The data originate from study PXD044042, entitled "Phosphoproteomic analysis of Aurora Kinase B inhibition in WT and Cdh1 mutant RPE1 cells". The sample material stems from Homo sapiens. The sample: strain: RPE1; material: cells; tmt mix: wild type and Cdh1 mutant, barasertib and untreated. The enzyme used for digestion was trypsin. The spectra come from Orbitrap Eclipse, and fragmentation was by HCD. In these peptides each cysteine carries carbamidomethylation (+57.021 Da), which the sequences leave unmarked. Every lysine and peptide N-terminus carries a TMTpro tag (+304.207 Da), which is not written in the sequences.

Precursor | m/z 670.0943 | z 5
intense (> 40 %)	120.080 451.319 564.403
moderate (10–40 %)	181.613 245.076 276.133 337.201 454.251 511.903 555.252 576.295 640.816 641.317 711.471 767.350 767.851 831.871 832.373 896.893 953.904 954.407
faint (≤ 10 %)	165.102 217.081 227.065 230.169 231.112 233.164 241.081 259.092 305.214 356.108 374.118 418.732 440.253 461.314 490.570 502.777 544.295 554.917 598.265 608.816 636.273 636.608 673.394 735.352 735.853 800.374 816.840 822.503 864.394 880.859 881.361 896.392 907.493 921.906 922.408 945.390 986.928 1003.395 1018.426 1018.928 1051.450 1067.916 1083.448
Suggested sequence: RPDYAPM(ox)ES(ph)S(ph)DEEDEEFQFIK
P(correct): 99%
Bond coverage: 10 of 20
Protein match: Microfibrillar-associated protein 1 (MFAP1, P55081)
Protein positions: 44-64
Taxon: Homo sapiens
Observed mass: 3345.435 Da
Interpreted peaks: 120.080: immonium F; 217.081: int(DE-CO); 227.065: int(DE-H2O); 241.081: int(EE-H2O); 245.076: int(DE); 259.092: int(EE); 276.133: int(FQ); 305.214: whole tag; 337.201: b3 2+; 356.108: int(DEE-H2O); 374.118: int(DEE); 418.732: b4 2+; 451.319: y1; 454.251: b5 2+; 461.314: b1; 502.777: b6 2+; 564.403: y2; 576.295: b7 2+; 640.816: b8 2+; 641.317: b8 2+ isotope; 673.394: b3; 711.471: y3; 822.503: y4-NH3; 880.859: b12-H3PO4 2+; 881.361: b12-H3PO4 2+ isotope; 907.493: b5; 945.390: b13-H3PO4 2+